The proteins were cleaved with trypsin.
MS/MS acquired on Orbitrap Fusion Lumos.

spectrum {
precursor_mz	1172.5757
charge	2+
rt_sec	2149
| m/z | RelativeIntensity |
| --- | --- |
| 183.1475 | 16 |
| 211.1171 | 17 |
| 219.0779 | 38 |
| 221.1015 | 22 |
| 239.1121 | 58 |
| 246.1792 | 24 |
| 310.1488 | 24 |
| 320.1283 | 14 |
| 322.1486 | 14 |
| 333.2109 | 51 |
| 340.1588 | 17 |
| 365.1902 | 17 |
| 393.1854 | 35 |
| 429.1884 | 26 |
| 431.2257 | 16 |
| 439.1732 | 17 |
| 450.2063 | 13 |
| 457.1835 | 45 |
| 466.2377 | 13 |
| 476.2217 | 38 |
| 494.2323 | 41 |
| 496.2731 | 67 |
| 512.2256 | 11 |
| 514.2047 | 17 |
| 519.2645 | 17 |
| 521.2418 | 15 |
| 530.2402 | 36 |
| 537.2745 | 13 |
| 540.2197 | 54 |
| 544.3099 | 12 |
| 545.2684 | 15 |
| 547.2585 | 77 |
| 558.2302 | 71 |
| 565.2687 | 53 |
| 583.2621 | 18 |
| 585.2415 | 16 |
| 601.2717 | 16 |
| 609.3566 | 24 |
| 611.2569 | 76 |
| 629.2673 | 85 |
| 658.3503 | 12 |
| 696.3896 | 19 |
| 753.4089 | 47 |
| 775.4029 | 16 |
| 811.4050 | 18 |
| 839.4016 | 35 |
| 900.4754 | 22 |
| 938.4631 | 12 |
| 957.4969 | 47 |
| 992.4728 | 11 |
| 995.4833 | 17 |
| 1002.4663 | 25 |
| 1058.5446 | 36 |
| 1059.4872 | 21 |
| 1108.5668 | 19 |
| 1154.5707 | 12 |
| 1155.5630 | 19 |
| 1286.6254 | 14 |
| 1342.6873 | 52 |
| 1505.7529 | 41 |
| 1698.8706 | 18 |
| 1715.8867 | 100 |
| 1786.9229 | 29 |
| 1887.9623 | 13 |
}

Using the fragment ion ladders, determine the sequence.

The neutral mass is 2343.137 Da for the 2+ precursor at m/z 1172.5757.

y ladder as read from the C-terminus, with water plus a proton (19.018) as the base:
y2 246.1792: +227.1614 = a gap, perhaps K + V
y3 333.2109: +87.0317 = S
y4 496.2731: +163.0622 = Y
y5 609.3566: +113.0835 = L/I
y6 696.3896: +87.0330 = S
y7 753.4089: +57.0193 = G
y8 900.4754: +147.0665 = F
y9 957.4969: +57.0215 = G
y10 1058.5446: +101.0477 = T
y ion 1342.6873: +284.1427 = a gap, perhaps F + H, or Q + R
y ion 1505.7529: +163.0656 = Y
y ion 1715.8867: +210.1338 = a gap, perhaps L/I + P
y ion 1786.9229: +71.0362 = A
y ion 1887.9623: +101.0394 = T
Interval from the last y ion to the full peptide (MH+): 456.18 = residues left unassigned

b series, reading in from the N-terminus, initial value a proton (1.007):
b2 219.0779: +218.0706 = a gap, perhaps A + M(+15.99), or M + S
b3 320.1283: +101.0504 = T
b4 457.1835: +137.0552 = H
b5 558.2302: +101.0467 = T
b6 629.2673: +71.0371 = A
b8 839.4016: +210.1343 = a gap, perhaps L/I + P
b9 1002.4663: +163.0647 = Y
b10 1059.4872: +57.0209 = G

Between the cleavages of b 1059.4872 and y 1058.5446, by the precursor mass: 227.12 = a gap, perhaps A + R, or L/I + N, or Q + V

These steps get as far as (218.0706 Da)THTA(210.1343 Da)YG(227.12 Da)TGFGSLYS(227.1614 Da), leaving the gaps open. L stands for leucine or isoleucine, which have the same mass.

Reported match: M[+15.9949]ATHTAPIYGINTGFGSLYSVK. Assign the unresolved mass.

M[+15.9949]A weighs 218.073, for the gap of 218.0706.
PI weighs 210.137, for the gap of 210.1343.
IN weighs 227.127, for the gap of 227.12.
VK weighs 227.163, for the gap of 227.1614.
Peptide mass: 2343.157 Da (calculated).

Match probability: 99%
Fragment matches: y2 (246.1792), y3 (333.2109), y4 (496.2731), y5 (609.3566), y6 (696.3896), y7 (753.4089), y8 (900.4754), y9 (957.4969), y10 (1058.5446), y13 (1342.6873), y14 (1505.7529), y16 (1715.8867), y17 (1786.9229), y18 (1887.9623), b2 (219.0779), b3 (320.1283), b4 (457.1835), b5 (558.2302), b6 (629.2673), b8 (839.4016), b9 (1002.4663), b10 (1059.4872), y11-17 (1155.5630), y16-17 (1698.8706), b4-64 (393.1854), b4-18 (439.1732), b5-64 (494.2323), b5-18 (540.2197), b6-64 (565.2687), b6-18 (611.2569), b8-64 (775.4029), b9-64 (938.4631), b10-64 (995.4833), b11-64 (1108.5668), a4 (429.1884), a6 (601.2717), a8 (811.4050), int. TH-28 (211.1171), int. TH-18 (221.1015), int. TH (239.1121), int. ATH (310.1488), int. THT-18 (322.1486), int. THT (340.1588), int. PIYG (431.2257), int. PIYGI (544.3099), int. PIYGIN (658.3503)